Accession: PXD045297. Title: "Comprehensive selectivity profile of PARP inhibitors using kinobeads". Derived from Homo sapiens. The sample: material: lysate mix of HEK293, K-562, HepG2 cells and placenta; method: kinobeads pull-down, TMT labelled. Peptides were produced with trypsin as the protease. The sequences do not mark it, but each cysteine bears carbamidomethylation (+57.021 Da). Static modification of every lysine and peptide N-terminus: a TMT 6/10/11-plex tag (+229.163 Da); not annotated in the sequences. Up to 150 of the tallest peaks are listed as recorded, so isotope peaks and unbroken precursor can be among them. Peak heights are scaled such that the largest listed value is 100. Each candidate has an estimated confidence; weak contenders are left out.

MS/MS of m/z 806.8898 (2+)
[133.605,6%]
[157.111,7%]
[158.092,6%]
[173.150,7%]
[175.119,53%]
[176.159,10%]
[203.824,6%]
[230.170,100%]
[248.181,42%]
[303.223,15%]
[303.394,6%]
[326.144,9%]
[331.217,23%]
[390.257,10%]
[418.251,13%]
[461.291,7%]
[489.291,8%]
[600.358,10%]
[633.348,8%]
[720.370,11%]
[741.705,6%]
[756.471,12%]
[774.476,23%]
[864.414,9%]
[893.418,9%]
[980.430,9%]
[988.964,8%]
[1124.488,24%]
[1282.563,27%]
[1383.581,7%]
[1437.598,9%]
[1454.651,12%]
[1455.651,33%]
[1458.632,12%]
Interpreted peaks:
| m/z | ion |
|---|---|
| 158.092 | y_1-NH3 |
| 175.119 | y_1 |
| 230.170 | tag ion |
| 303.223 | a_1 |
| 331.217 | b_1 |
| 390.257 | a_2 |
| 418.251 | b_2 |
| 461.291 | a_3 |
| 489.291 | b_3 |
| 633.348 | b_5 |
| 720.370 | b_6 |
| 864.414 | b_8 |
| 893.418 | y_9 |
| 980.430 | y_10 |
| 1124.488 | y_12 |
| 1282.563 | y_14 |
Best candidate: TSAGSSSGTNSSGQR
Probability correct: 99%
Mods: only the fixed ones | Precursor mass error: -0.1 ppm | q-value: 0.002 | Protein: AF4/FMR2 family member 4 (AFF4, Q9UHB7) | Protein positions: 136-150 | Organism: Homo sapiens | Neutral mass: 1611.765 Da